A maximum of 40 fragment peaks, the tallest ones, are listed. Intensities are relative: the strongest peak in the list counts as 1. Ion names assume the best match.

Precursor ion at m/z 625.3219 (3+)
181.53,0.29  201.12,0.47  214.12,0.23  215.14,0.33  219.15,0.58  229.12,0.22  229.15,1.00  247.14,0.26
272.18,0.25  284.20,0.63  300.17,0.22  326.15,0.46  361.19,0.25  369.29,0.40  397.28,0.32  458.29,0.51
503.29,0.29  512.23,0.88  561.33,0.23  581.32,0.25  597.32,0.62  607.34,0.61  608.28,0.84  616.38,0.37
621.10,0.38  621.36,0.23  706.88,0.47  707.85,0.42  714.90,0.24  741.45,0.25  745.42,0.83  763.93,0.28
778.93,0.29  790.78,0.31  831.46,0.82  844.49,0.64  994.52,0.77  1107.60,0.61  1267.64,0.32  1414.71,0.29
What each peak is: a2 219.15, y2-NH3 229.15, b2 247.14, b3 361.19, y4 561.33, y11^2 707.85, y7 831.46, y8 994.52, y9 1107.60, y10 1267.64, y11 1414.71
Candidate peptides: {"VFNVFC(cam)LYGNVEK(cm)VK": "fair, 65%", "VFNVFC(cam)LYGNVEKVK(cm)": "speculative, 5%"}
Neutral mass: 1872.944 Da

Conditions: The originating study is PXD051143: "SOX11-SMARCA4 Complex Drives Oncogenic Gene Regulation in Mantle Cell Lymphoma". Organism(s): Homo sapiens. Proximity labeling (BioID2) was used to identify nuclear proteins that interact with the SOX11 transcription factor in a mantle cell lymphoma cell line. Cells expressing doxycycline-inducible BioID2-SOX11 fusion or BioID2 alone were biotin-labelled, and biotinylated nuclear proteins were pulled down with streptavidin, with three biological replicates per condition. Conditions of this sample: strain: JVM2; material: nuclear protein extract; genotype: BioID2-SOX11 fusion; treatment: doxycycline 0.1 ug/mL and biotin 50 uM; time: 24 h; extract: streptavidin pull-down of biotinylated proteins. Proteolysis was carried out with trypsin. Spectra were recorded on Orbitrap Fusion Lumos using HCD fragmentation.